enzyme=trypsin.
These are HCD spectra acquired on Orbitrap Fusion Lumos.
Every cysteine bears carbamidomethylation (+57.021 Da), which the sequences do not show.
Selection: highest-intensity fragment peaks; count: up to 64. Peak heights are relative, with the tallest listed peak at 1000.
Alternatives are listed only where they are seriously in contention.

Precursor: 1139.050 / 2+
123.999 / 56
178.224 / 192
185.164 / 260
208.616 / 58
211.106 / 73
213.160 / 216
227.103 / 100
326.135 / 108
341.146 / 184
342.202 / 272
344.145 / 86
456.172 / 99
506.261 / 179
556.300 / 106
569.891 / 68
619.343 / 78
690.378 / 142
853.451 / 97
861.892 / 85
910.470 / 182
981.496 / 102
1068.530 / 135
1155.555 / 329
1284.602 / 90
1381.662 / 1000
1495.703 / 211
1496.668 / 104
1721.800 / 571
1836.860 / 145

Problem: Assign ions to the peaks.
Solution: y4 506.26 | y5 +I 619.34 | y6 +A 690.38 | y7 +Y 853.45 | y8 +G 910.47 | y9 +A 981.50 | y10 +S 1068.53 | y11 +S 1155.56 | y12 +E 1284.60 | y13 +P 1381.66 | y14 +N 1495.70 | y16 +PE 1721.80 | y17 +D 1836.86 | b2 +VL 213.16 | b3 +E 342.20 | b5 +VD 556.30 | a2 185.16 | int(PE) 227.10 | int(EVD-H2O) 326.14 | int(PEN) 341.15 | int(EVD) 344.15 | int(DPEN) 456.17

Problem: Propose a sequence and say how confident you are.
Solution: VLEVDPENPESSAGYAISAYR[Label:13C(6)15N(4)] - confident, 99%

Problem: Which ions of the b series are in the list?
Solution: b2, b3 and b5.

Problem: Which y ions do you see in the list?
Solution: y4, y5, y6, y7, y8, y9, y10, y11, y12, y13, y14, y16 and y17.

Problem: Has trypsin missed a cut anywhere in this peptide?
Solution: Missed cleavages: none.

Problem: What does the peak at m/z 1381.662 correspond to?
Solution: m/z 1381.662 is assigned as y13, that is, the last 13 residues (PESSAGYAISAYR), charge 1+.